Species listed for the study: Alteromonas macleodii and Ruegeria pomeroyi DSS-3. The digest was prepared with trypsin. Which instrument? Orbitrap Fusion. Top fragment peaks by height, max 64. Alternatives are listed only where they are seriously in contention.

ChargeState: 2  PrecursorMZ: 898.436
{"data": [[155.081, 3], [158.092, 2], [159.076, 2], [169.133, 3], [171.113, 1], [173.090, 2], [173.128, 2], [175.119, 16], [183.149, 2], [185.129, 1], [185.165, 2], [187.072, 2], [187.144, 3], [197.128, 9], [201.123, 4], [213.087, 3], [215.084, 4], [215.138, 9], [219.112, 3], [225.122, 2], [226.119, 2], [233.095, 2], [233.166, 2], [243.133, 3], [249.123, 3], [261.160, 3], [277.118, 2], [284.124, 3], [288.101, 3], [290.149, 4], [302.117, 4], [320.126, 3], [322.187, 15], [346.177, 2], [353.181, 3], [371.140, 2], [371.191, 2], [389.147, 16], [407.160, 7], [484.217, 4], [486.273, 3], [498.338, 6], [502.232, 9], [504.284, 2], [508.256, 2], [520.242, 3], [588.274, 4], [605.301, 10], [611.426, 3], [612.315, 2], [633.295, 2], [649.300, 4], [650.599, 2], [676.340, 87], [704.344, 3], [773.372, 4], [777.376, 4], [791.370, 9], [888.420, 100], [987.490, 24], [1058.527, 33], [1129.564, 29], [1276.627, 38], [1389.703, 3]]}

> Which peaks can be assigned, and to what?
ion	m/z
internal PG	155.08
y(1)-NH3	158.09
internal DA-CO	159.08
internal VP-CO	169.13
internal AV	171.11
y(1)	175.12
internal DA	187.07
internal TL-CO	187.14
internal VP	197.13
internal PD	213.09
internal MT-H2O	215.08
internal TL	215.14
internal FA	219.11
internal APG	226.12
internal MT	233.10
internal LF-CO	233.17
internal EF-CO	249.12
internal LF	261.16
internal EF	277.12
internal PDA	284.12
b(3)-H2O	288.10
internal FAA	290.15
internal SMT-H2O	302.12
internal SMT	320.13
y(2)	322.19
internal MTL	346.18
b(4)-H2O	389.15
b(4)	407.16
b(5)-H2O	502.23
y(4)	508.26
b(5)	520.24
y(5)-NH3	588.27
y(5)	605.30
b(6)-H2O	649.30
y(6)	676.34
y(7)	791.37
y(8)	888.42
y(9)	987.49
y(10)	1058.53
y(11)	1129.56
y(12)	1276.63
y(13)	1389.70

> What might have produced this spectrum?
1. SSMTLFAAVPDAPGEFR | confident, 99%

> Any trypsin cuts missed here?
No missed cleavages.

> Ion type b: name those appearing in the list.
b4 and b5.